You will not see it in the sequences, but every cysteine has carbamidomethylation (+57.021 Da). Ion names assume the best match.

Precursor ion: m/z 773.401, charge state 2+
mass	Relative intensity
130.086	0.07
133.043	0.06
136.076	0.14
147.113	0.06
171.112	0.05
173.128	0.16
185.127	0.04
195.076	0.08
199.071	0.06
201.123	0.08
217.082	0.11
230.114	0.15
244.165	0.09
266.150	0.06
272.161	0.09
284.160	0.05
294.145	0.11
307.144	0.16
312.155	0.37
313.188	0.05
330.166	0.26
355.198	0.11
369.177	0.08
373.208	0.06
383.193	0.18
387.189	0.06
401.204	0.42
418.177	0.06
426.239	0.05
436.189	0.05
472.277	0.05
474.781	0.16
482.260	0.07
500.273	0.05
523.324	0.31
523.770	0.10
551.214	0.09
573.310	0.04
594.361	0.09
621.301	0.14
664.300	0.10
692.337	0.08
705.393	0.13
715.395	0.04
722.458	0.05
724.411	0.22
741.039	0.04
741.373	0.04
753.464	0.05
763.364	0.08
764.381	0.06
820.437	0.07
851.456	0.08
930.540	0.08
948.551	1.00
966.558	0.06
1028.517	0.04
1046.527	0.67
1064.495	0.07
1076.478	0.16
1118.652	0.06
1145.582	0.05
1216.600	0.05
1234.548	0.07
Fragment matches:
130.086	y1-NH3
147.113	y1
171.112	internal AV
173.128	internal SI-CO
185.127	internal IA
199.071	b2-H2O
201.123	internal SI
217.082	b2
244.165	y2
272.161	internal SIA
312.155	b3-H2O
313.188	y3-H3PO4
330.166	b3
355.198	internal PEK
373.208	a4
383.193	b4-H2O
401.204	b4
472.277	a5
474.781	y9-H3PO4^2
482.260	b5-H2O
500.273	b5
523.324	y5-H3PO4
523.770	y9^2
594.361	y6-H3PO4
621.301	y5
692.337	y6
722.458	y7-H3PO4
724.411	prec-H3PO4^2
820.437	y7
948.551	y9-H3PO4
1028.517	y9-H2O
1046.527	y9
1118.652	y11-H3PO4
Proposed sequence: ESIAVPEKAPIS[+79.9663]PK 99%
Modifications: phosphorylation on S12
Calculated monoisotopic mass: 1544.7851 Da
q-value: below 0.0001
Source protein: Isoform 4 of Microtubule-actin cross-linking factor 1, isoforms 1/2/3/4 (Macf1, Q9QXZ0-4)
Residues: 13-26
Protein's organism: Mus musculus
Observed mass: 1544.787 Da

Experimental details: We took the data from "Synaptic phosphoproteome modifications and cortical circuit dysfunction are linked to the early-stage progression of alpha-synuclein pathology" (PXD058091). Sampled organism(s): Mus musculus. Sample conditions: strain: C57; material: sensorimotor cortex homogenate; treatment: alpha-synuclein preformed fibrils; time: 3 months post-injection; extract: phosphopeptide enrichment (PolyMAC). The protease here was trypsin. Fragmentation by HCD; spectra measured on Orbitrap Fusion Lumos.